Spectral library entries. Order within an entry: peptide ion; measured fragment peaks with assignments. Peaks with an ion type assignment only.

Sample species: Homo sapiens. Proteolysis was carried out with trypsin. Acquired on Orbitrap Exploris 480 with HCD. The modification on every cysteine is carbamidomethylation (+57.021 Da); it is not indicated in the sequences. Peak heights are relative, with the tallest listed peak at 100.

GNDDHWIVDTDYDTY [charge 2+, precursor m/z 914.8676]
110.071;14.3 = imm H
136.076;100.0 = imm Y
159.092;7.6 = imm W
182.081;33.4 = y1
189.087;19.9 = internal DT-CO
199.072;9.3 = internal DT-H2O
215.102;5.7 = internal VD
217.081;39.9 = internal DT
251.101;16.6 = internal DY-CO
265.117;7.4 = y2-H2O
279.098;15.9 = internal DY
283.129;44.3 = y2
314.099;13.4 = internal DTD-H2O
332.108;13.6 = internal DTD
380.144;21.4 = y3-H2O
394.125;8.5 = internal DYD
431.180;5.5 = internal VDTD
495.173;12.0 = internal DTDY
511.193;7.5 = a5
539.184;26.1 = b5
725.263;39.6 = b6
838.345;48.1 = b7
937.409;32.0 = b8
1052.446;12.7 = b9
1153.496;10.1 = b10
1268.520;28.0 = b11
1269.528;28.4 = b11+i
1431.584;5.9 = b12
1432.581;9.7 = b12+i
Assignment confidence: 0.99

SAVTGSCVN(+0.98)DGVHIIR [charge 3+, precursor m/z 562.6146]
110.071;37.4 = imm H
131.082;36.0 = a2
133.043;21.2 = imm C(cam)
141.067;17.6 = b2-H2O
159.076;100.0 = b2
175.119;61.5 = y1
258.143;18.9 = b3
288.202;32.2 = y2
359.192;19.1 = b4
538.351;21.8 = y4
694.431;25.0 = y6
809.462;20.5 = y7
924.486;83.2 = y8
1023.562;21.4 = y9
Assignment confidence: 0.99